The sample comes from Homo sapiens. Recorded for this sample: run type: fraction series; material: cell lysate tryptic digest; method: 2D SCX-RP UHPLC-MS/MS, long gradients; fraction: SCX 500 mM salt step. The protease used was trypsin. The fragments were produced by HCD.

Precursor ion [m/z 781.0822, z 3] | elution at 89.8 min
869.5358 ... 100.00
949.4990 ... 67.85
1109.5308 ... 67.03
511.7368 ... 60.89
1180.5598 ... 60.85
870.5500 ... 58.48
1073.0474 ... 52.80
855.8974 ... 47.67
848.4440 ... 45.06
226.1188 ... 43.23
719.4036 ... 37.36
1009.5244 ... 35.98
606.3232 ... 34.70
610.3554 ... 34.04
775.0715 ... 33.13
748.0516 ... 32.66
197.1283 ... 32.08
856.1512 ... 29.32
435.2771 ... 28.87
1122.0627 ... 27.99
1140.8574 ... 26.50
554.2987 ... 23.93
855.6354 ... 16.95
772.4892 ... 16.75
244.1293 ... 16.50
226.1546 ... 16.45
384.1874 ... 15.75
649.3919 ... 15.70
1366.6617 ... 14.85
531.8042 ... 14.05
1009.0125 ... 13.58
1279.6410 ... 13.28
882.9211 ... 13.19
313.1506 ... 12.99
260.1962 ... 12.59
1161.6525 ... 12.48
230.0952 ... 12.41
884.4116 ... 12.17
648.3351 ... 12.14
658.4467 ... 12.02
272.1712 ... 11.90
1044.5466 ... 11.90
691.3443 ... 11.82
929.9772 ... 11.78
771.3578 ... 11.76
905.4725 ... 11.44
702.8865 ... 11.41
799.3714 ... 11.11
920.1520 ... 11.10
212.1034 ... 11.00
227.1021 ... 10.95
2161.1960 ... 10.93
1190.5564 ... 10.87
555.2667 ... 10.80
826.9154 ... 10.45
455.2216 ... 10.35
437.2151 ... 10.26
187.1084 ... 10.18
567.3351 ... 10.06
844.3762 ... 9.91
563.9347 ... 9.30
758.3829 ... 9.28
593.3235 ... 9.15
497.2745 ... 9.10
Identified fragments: b2 at 197.1283, int PGA at 226.1188, a3 at 226.1546, int PGAGT at 384.1874, int PGAGTA at 455.2216, b12(2+) at 531.8042, b7 at 554.2987, y10(2+) at 555.2667, y6 at 606.3232, y7 at 719.4036, y23(3+) at 748.0516, precursor-18(3+) at 775.0715, y8 at 848.4440, y18(2+) at 929.9772, y9 at 949.4990, y20(2+) at 1009.0125, y21(2+) at 1044.5466, y22(2+) at 1073.0474, y10 at 1109.5308, b13 at 1161.6525, y11 at 1180.5598, y12 at 1279.6410, y13 at 1366.6617
Candidate: VPGAGTAPKPVSVAC[Carbamidomethyl]TQ[Deamidated]LAFSGPK
Conf.: 0.99
Runners-up: nothing close
Mods: carbamidomethylation on C15 and deamidation on Q17 | Monoisotopic mass: 2340.2148 Da | Mass error: +4.3 ppm | Share of listed intensity explained: 45% | Bonds covered: 14 of 23 | Organism: Homo sapiens